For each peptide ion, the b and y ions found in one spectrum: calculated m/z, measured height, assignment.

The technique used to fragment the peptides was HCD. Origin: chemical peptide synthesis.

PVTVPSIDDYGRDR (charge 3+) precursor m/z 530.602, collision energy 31
1193.555 3 <y10+>
781.359 4 <y6+>
746.873 22 <y13++>
697.339 74 <y12++>
666.332 8 <y5+>
646.815 15 <y11++>
597.281 100 <y10++>
548.755 3 <y9++>
505.239 1 <y8++>
448.696 1 <y7++>
397.245 2 <b4+>
391.183 8 <y6++>
333.670 10 <y5++>
298.176 15 <b3+>
197.128 16 <b2+>
175.119 9 <y1+>

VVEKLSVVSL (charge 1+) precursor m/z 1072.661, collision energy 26
941.567 32 <b9+>
874.524 6 <y8+>
854.535 100 <b8+>
755.466 63 <b7+>
745.482 9 <y7+>
656.398 39 <b6+>
617.387 2 <y6+>
569.366 39 <b5+>
456.282 14 <b4+>
328.187 5 <b3+>
199.144 4 <b2+>

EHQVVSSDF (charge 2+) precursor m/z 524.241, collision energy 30
882.395 26 <b8+>
767.368 5 <b7+>
680.336 12 <b6+>
593.304 68 <b5+>
494.236 56 <b4+>
455.177 8 <y4+>
395.167 48 <b3+>
368.145 23 <y3+>
340.672 6 <b6++>
297.156 3 <b5++>
281.113 64 <y2+>
267.109 25 <b2+>
166.086 100 <y1+>

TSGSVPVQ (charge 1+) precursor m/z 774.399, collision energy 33
529.262 2 <b6+>
442.266 4 <y4+>
432.209 4 <b5+>
343.198 100 <y3+>
333.140 8 <b4+>
246.145 16 <y2+>
246.108 1 <b3+>
189.087 4 <b2+>
147.076 44 <y1+>

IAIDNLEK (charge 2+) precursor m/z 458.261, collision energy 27
802.430 81 <y7+>
731.393 100 <y6+>
618.309 29 <y5+>
527.282 2 <b5+>
503.282 10 <y4+>
401.719 2 <y7++>
389.239 2 <y3+>
366.200 6 <y6++>
276.155 6 <y2+>
185.128 39 <b2+>
147.113 6 <y1+>

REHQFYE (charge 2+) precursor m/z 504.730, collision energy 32
861.400 4 <b6+>
698.337 46 <b5+>
551.268 62 <b4+>
431.204 2 <b6++>
423.210 47 <b3+>
349.672 38 <b5++>
311.124 27 <y2+>
286.151 6 <b2+>
276.138 100 <b4++>
148.060 13 <y1+>

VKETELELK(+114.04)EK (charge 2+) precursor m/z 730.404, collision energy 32
1360.732 9 <y10+>
1232.637 100 <y9+>
1184.652 10 <b9+>
1103.594 77 <y8+>
1002.547 37 <y7+>
873.504 40 <y6+>
760.420 39 <y5+>
680.870 57 <y10++>
631.377 39 <y4+>
518.293 36 <y3+>
357.213 28 <b3+>
228.171 34 <b2+>
147.113 37 <y1+>

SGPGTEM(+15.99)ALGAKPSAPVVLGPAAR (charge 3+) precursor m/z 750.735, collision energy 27
1371.657 15 <b15+>
1134.663 65 <y12+>
1116.535 9 <b12+>
1053.572 12 <y22++>
1037.610 9 <y11+>
1005.046 35 <y21++>
988.440 24 <b11+>
976.535 26 <y20++>
950.578 9 <y10+>
926.011 53 <y19++>
918.980 3 <b20++>
890.469 6 <b19++>
879.541 100 <y9+>
861.490 38 <y18++>
860.382 18 <b9+>
833.927 9 <b18++>
787.972 26 <y17++>
784.393 6 <b17++>
782.488 15 <y8+>
752.454 26 <y16++>
747.298 9 <b8+>
695.912 56 <y15++>
686.332 12 <b15++>
683.420 44 <y7+>
676.261 6 <b7+>
667.401 6 <y14++>
631.883 26 <y13++>
584.352 53 <y6+>
567.835 59 <y12++>
529.225 6 <b6+>
475.793 6 <y10++>
471.267 82 <y5+>
440.274 56 <y9++>
414.246 21 <y4+>
400.183 9 <b5+>
299.135 12 <b4+>
242.114 9 <b3+>
175.119 6 <y1+>
145.061 6 <b2+>

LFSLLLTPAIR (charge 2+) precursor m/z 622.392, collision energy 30
1130.693 5 <y10+>
983.625 71 <y9+>
896.593 20 <y8+>
783.509 69 <y7+>
670.425 100 <y6+>
574.360 6 <b5+>
557.341 66 <y5+>
461.276 14 <b4+>
456.293 39 <y4+>
359.240 2 <y3+>
348.192 35 <b3+>
261.160 34 <b2+>
175.119 6 <y1+>

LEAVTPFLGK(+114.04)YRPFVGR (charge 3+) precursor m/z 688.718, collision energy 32
976.031 11 <y16++>
911.510 55 <y15++>
894.494 2 <y7+>
875.991 21 <y14++>
867.472 2 <b14++>
826.457 61 <y13++>
775.933 100 <y12++>
727.407 9 <y11++>
653.873 7 <y10++>
597.331 6 <y9++>
575.330 7 <y5+>
514.287 2 <b5+>
413.239 2 <b4+>
314.171 26 <b3+>
243.134 36 <b2+>
175.119 5 <y1+>

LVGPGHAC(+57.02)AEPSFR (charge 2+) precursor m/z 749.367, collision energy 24
1285.574 5 <y12+>
1228.553 1 <y11+>
1074.479 2 <y9+>
992.462 17 <b10+>
937.420 14 <y8+>
866.383 10 <y7+>
792.382 2 <b8+>
706.352 4 <y6+>
692.825 10 <y13++>
643.291 100 <y12++>
635.315 2 <y5+>
632.352 5 <b7+>
614.780 30 <y11++>
561.314 9 <b6+>
537.743 4 <y9++>
506.272 19 <y4+>
213.160 1 <b2+>
175.119 2 <y1+>

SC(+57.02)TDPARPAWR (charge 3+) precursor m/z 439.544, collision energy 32
615.296 6 <y10++>
535.281 28 <y9++>
529.288 7 <y4+>
484.757 7 <y8++>
427.243 100 <y7++>
378.717 2 <y6++>
343.198 1 <y5++>
248.070 5 <b2+>
175.119 6 <y1+>

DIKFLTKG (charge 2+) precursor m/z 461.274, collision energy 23
718.413 10 <b6+>
693.429 27 <y6+>
617.366 5 <b5+>
565.334 28 <y5+>
504.282 5 <b4+>
423.758 8 <b7++>
418.266 9 <y4+>
403.760 100 <y7++>
357.213 3 <b3+>
347.218 46 <y6++>
305.182 9 <y3+>
229.118 17 <b2+>
204.134 15 <y2+>

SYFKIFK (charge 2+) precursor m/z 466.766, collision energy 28
845.492 7 <y6+>
786.419 7 <b6+>
682.429 100 <y5+>
639.350 11 <b5+>
535.360 19 <y4+>
526.266 4 <b4+>
423.250 22 <y6++>
407.265 16 <y3+>
398.171 4 <b3+>
341.718 9 <y5++>
294.181 16 <y2+>
251.103 24 <b2+>
147.113 32 <y1+>